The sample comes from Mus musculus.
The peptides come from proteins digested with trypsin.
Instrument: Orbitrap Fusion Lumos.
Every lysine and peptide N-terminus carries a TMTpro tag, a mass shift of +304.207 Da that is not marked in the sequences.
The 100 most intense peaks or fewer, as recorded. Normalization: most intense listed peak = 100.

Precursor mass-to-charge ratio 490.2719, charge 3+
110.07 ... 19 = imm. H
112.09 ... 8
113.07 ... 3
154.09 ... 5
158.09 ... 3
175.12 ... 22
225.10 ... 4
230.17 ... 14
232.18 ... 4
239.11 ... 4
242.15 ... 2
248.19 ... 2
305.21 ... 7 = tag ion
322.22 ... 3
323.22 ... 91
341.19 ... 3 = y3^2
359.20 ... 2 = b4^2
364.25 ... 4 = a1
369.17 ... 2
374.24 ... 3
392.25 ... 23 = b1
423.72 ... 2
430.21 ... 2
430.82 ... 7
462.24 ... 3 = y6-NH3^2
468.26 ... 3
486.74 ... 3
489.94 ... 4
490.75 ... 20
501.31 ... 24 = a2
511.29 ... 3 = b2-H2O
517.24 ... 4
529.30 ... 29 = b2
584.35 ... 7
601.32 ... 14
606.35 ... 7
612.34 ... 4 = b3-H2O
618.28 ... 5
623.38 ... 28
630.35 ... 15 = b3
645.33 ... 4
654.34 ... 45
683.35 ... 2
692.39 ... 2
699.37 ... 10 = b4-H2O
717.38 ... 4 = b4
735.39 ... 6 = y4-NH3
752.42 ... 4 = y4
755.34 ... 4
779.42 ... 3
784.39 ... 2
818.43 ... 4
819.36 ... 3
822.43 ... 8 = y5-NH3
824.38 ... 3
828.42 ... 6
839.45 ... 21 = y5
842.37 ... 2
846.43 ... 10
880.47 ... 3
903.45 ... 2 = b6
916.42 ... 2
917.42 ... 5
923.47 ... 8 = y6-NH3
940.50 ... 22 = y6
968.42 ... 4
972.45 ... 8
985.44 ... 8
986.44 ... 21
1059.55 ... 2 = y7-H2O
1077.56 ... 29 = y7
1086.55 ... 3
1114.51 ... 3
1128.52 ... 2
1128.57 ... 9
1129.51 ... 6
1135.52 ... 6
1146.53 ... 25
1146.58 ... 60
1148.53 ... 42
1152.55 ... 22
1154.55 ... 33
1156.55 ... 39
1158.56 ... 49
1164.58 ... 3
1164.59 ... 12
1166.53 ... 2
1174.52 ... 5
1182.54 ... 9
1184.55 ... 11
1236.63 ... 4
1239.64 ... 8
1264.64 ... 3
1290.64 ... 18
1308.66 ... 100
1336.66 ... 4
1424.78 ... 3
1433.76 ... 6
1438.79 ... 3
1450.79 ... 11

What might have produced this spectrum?
* SHTSADDK (90%)

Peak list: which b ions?
b1, b2, b3, b4 and b6.

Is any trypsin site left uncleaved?
Zero missed sites.